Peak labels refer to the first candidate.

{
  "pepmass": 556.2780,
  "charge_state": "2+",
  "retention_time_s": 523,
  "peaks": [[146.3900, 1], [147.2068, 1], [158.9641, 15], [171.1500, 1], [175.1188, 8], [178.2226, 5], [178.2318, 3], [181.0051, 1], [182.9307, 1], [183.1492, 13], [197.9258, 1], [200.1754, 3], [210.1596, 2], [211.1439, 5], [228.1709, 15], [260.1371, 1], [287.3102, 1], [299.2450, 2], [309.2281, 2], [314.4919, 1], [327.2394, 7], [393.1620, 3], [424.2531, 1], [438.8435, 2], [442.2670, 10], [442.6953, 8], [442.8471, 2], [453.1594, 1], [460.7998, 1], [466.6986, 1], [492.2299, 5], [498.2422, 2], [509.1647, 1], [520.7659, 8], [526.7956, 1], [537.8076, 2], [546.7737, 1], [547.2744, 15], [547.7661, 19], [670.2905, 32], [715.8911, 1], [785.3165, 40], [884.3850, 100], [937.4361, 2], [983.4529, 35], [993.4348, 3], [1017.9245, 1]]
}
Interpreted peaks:
175.12  y1+ +R
498.24  y4+ +GHE
670.29  y6+ +N(deam)G
785.32  y7+ +D
393.16  y7++
884.39  y8+ +V
442.70  y8++
983.45  y9+ +V
492.23  y9++
228.17  b2+ +KV
327.24  b3+ +V
442.27  b4+ +D
937.44  b9+
210.16  b2-H2O+
211.14  b2-NH3+
309.23  b3-H2O+
424.25  b4-H2O+
200.18  a2+
299.25  a3+
547.27  precursor-H2O++
547.77  precursor-NH3++
Ranked matches:
1) KVVDN(deam)GGHER [90%]
Mods: deamidation on N5
Elemental formula: C45H74N16O17
Mass error: -0.3 ppm
Intensity explained: 81%
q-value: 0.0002
Source protein: Transcriptional regulator ATRX (Atrx, Q61687)
Residues the ladder does not order: N5-G6, G7-E9

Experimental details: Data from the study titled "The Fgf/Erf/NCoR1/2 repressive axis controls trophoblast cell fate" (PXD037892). The sample under study is from Mus musculus. Conditions of this sample: strain: TSGFP trophoblast stem cell line; material: trophoblast stem cells; genotype: Tbl1x-3xFlag overexpression; treatment: PD0325901; dose: 3 µM; extract: anti-FLAG co-immunoprecipitation of nuclear extract, on-bead digest; method: Orbitrap Fusion Lumos. Cleaved with trypsin. Fragmentation was done with HCD.